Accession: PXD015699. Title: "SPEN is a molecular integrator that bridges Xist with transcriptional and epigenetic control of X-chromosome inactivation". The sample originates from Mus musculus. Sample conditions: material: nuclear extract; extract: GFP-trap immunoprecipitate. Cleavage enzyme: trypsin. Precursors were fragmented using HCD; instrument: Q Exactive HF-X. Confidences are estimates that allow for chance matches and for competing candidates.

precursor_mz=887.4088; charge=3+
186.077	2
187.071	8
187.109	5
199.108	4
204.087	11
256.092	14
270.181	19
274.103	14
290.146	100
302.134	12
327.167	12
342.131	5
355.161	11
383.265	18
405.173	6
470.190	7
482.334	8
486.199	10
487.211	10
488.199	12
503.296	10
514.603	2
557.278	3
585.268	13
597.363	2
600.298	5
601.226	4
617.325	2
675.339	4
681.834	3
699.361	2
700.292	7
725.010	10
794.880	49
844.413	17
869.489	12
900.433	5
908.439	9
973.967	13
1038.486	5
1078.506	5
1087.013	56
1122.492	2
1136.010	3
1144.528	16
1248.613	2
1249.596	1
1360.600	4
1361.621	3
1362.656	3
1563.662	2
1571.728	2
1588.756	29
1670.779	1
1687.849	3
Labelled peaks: b2 = 187.071 | SV internal = 187.109 | b3-H2O = 256.092 | b3 = 274.103 | DSV internal = 302.134 | DPE internal = 342.131 | b4-H2O = 355.161 | b5-H2O = 470.190 | PEMQ internal = 486.199 | b5 = 488.199 | y4 = 503.296 | PEMQV internal = 585.268 | y6 = 675.339 | y13++ = 681.834 | y15++ = 794.880 | y16++ = 844.413 | y17++ = 908.439 | y18++ = 973.967 | y19++ = 1038.486 | y20-NH3++ = 1078.506 | y20++ = 1087.013 | y21-NH3++ = 1136.010 | y21++ = 1144.528 | y12 = 1248.613 | y13 = 1362.656 | y15-NH3 = 1571.728 | y15 = 1588.756 | y16-NH3 = 1670.779 | y16 = 1687.849
Peptide candidates: {"ADSVDPEMQVPENTASKGEGDAKER": "99%"}
Molecular formula: C107H174N32O45S
Monoisotopic mass: 2659.2032 Da
Precursor mass error: +0.5 ppm
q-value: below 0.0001
Protein match: Nuclear receptor corepressor 1 (Ncor1, Q60974)
Measured neutral mass: 2659.205 Da
Residues whose order the peaks leave open: A1-D2, P11-E12, T14-E19, G20-D21, A22-R25